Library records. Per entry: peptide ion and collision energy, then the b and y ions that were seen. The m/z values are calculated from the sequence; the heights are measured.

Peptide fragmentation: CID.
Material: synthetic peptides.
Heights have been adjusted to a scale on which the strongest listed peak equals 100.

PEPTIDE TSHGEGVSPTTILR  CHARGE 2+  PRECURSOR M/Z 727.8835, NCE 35
288.2030 : 2 "y2" | 326.1459 : 5 "b3" | 334.6536 : 1 "b7^2" |
383.1674 : 3 "b4" | 401.2871 : 1 "y3" | 502.3347 : 1 "y4" |
512.2100 : 11 "b5" | 569.2314 : 5 "b6" | 633.8437 : 100 "y12^2" |
640.8277 : 2 "b13^2" | 668.2998 : 21 "b7" | 677.3597 : 4 "y13^2" |
700.4352 : 23 "y6" | 755.3318 : 6 "b8" | 787.4672 : 37 "y7" |
886.5356 : 7 "y8" | 943.5571 : 27 "y9" | 1054.4800 : 1 "b11" |
1072.5997 : 11 "y10" | 1129.6212 : 32 "y11" | 1167.5641 : 1 "b12" |
1280.6481 : 2 "b13"

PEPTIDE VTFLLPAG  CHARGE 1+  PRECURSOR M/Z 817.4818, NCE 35
244.1292 : 1 "y3" | 348.1918 : 1 "b3" | 357.2133 : 4 "y4" |
461.2758 : 13 "b4" | 574.3599 : 100 "b5" | 671.4127 : 3 "b6" |
742.4498 : 8 "b7"

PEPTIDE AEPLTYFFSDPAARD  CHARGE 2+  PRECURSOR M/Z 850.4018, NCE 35
512.2715 : 3 "b5" | 529.2729 : 20 "y5" | 644.2998 : 10 "y6" |
645.2935 : 2 "y11^2" | 675.3348 : 7 "b6" | 731.3318 : 13 "y7" |
750.3619 : 100 "y13^2" | 783.8830 : 9 "b14^2" | 822.4033 : 10 "b7" |
878.4003 : 15 "y8" | 969.4716 : 9 "b8" | 1025.4686 : 20 "y9" |
1056.5037 : 7 "b9" | 1171.5306 : 10 "b10" | 1188.5320 : 10 "y10" |
1289.5797 : 8 "y11" | 1339.6205 : 1 "b12" | 1410.6576 : 2 "b13" |
1499.7166 : 2 "y13"

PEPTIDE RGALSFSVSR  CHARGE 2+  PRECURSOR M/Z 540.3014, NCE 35
175.1190 : 62 "y1" | 214.1299 : 3 "b2" | 262.1510 : 9 "y2" |
285.1670 : 6 "b3" | 360.1954 : 21 "b7^2" | 361.2194 : 9 "y3" |
398.2510 : 18 "b4" | 409.7296 : 12 "b8^2" | 433.7402 : 9 "y8^2" |
448.2514 : 35 "y4" | 453.2456 : 15 "b9^2" | 462.2509 : 9 "y9^2" |
485.2831 : 21 "b5" | 595.3198 : 21 "y5" | 632.3515 : 38 "b6" |
682.3519 : 35 "y6" | 719.3835 : 62 "b7" | 795.4359 : 18 "y7" |
818.4519 : 100 "b8" | 866.4730 : 21 "y8" | 905.4839 : 88 "b9" |
923.4945 : 97 "y9"

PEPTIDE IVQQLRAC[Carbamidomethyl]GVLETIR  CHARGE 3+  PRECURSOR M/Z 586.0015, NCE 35
213.1598 : 5 "b2" | 316.1923 : 2 "y5^2" | 341.2183 : 3 "b3" |
369.7347 : 2 "b6^2" | 389.2507 : 3 "y3" | 469.2769 : 2 "b4" |
474.2526 : 2 "y8^2" | 485.2686 : 4 "b8^2" | 509.7711 : 16 "y9^2" |
513.7793 : 4 "b9^2" | 518.2933 : 7 "y4" | 563.3135 : 9 "b10^2" |
619.8555 : 5 "b11^2" | 631.3774 : 13 "y5" | 644.3637 : 12 "y11^2" |
684.3768 : 2 "b12^2" | 708.3930 : 23 "y12^2" | 730.4457 : 1 "y6" |
734.9007 : 5 "b13^2" | 772.4223 : 100 "y13^2" | 787.4672 : 5 "y7" |
809.4992 : 1 "b7" | 821.9565 : 9 "y14^2" | 1018.5350 : 2 "y9" |
1026.5513 : 1 "b9"

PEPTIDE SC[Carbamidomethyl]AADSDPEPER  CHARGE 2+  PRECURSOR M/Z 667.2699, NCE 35
248.0699 : 10 "b2" | 304.1616 : 1 "y2" | 319.1071 : 17 "b3" |
371.6719 : 2 "y6^2" | 390.1442 : 14 "b4" | 401.2143 : 42 "y3" |
415.1880 : 1 "y7^2" | 472.7014 : 2 "y8^2" | 505.1711 : 22 "b5" |
508.2200 : 3 "y9^2" | 530.2569 : 6 "y4" | 543.7385 : 5 "y10^2" |
592.2031 : 11 "b6" | 623.7538 : 8 "y11^2" | 627.3097 : 100 "y5" |
707.2301 : 47 "b7" | 742.3366 : 22 "y6" | 804.2828 : 9 "b8" |
829.3687 : 34 "y7" | 933.3254 : 38 "b9" | 944.3956 : 35 "y8" |
1015.4327 : 50 "y9" | 1030.3782 : 1 "b10" | 1086.4698 : 39 "y10" |
1159.4208 : 8 "b11"

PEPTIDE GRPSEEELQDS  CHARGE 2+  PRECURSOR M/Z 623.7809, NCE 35
214.1299 : 6 "b2" | 221.0768 : 9 "y2" | 264.1323 : 1 "b5^2" |
349.1354 : 9 "y3" | 393.1748 : 2 "b7^2" | 398.2146 : 3 "b4" |
449.7169 : 19 "b8^2" | 462.2195 : 8 "y4" | 513.7462 : 82 "b9^2" |
527.2573 : 12 "b5" | 571.2596 : 100 "b10^2" | 591.2620 : 8 "y5" |
656.2998 : 9 "b6" | 720.3046 : 4 "y6" | 785.3424 : 19 "b7" |
898.4265 : 37 "b8" | 1026.4851 : 38 "b9" | 1033.4320 : 16 "y9"

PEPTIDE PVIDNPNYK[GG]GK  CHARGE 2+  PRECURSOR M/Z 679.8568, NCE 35
197.1284 : 10 "b2" | 204.1343 : 5 "y2" | 310.2125 : 11 "b3" |
425.2395 : 51 "b4" | 446.2722 : 16 "y3" | 467.7407 : 9 "y7^2" |
525.2542 : 3 "y8^2" | 539.2824 : 24 "b5" | 581.7962 : 35 "y9^2" |
606.8040 : 3 "b10^2" | 609.3355 : 11 "y4" | 631.3304 : 5 "y10^2" |
636.3351 : 6 "b6" | 723.3784 : 10 "y5" | 750.3781 : 3 "b7" |
820.4312 : 100 "y6" | 913.4414 : 5 "b8" | 934.4741 : 74 "y7" |
1049.5011 : 50 "y8" | 1155.5793 : 12 "b9" | 1162.5851 : 52 "y9" |
1212.6007 : 3 "b10" | 1261.6536 : 3 "y10"

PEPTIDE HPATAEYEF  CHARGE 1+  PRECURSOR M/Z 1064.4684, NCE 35
407.2037 : 1 "b4" | 458.1922 : 7 "y3" | 478.2408 : 4 "b5" |
587.2347 : 3 "y4" | 607.2834 : 15 "b6" | 658.2719 : 1 "y5" |
759.3196 : 8 "y6" | 770.3468 : 31 "b7" | 830.3567 : 24 "y7" |
899.3893 : 59 "b8" | 927.4094 : 100 "y8"

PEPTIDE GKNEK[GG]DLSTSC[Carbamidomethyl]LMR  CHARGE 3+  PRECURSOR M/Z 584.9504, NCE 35
175.1190 : 4 "y1" | 186.1237 : 6 "b2" | 215.1082 : 2 "b4^2" |
290.1407 : 2 "y4^2" | 300.1666 : 6 "b3" | 306.1594 : 16 "y2" |
333.6567 : 8 "y5^2" | 336.1772 : 7 "b5^2" | 384.1806 : 17 "y6^2" |
393.6907 : 10 "b6^2" | 419.2435 : 32 "y3" | 427.6966 : 26 "y7^2" |
429.2092 : 21 "b4" | 450.2327 : 100 "b7^2" | 484.2386 : 14 "y8^2" |
493.7487 : 94 "b8^2" | 541.7521 : 26 "y9^2" | 544.2725 : 36 "b9^2" |
579.2742 : 32 "y4" | 662.8210 : 10 "y10^2" | 666.3062 : 75 "y5" |
667.8039 : 27 "b11^2" | 671.3471 : 21 "b5" | 724.3459 : 36 "b12^2" |
727.3423 : 10 "y11^2" | 767.3539 : 81 "y6" | 784.3638 : 18 "y12^2" |
786.3741 : 28 "b6" | 789.8661 : 34 "b13^2" | 848.4113 : 20 "y13^2" |
854.3859 : 69 "y7" | 899.4581 : 19 "b7" | 967.4700 : 5 "y8" |
986.4902 : 15 "b8" | 1082.4969 : 2 "y9" | 1087.5378 : 1 "b9" |
1174.5698 : 1 "b10"

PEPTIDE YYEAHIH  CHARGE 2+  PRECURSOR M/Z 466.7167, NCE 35
156.0768 : 8 "y1" | 269.1608 : 8 "y2" | 303.6534 : 1 "y5^2" |
327.1339 : 37 "b2" | 385.1850 : 12 "y6^2" | 389.1819 : 2 "b6^2" |
406.2197 : 11 "y3" | 456.1765 : 14 "b3" | 477.2568 : 21 "y4" |
527.2136 : 4 "b4" | 606.2994 : 100 "y5" | 664.2725 : 5 "b5" |
769.3628 : 14 "y6" | 777.3566 : 10 "b6"

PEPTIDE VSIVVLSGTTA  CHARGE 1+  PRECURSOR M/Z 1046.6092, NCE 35
399.2602 : 10 "b4" | 498.3286 : 10 "b5" | 549.2878 : 43 "y6" |
611.4127 : 52 "b6" | 648.3563 : 14 "y7" | 698.4447 : 29 "b7" |
747.4247 : 14 "y8" | 755.4662 : 57 "b8" | 856.5139 : 100 "b9" |
957.5615 : 71 "b10"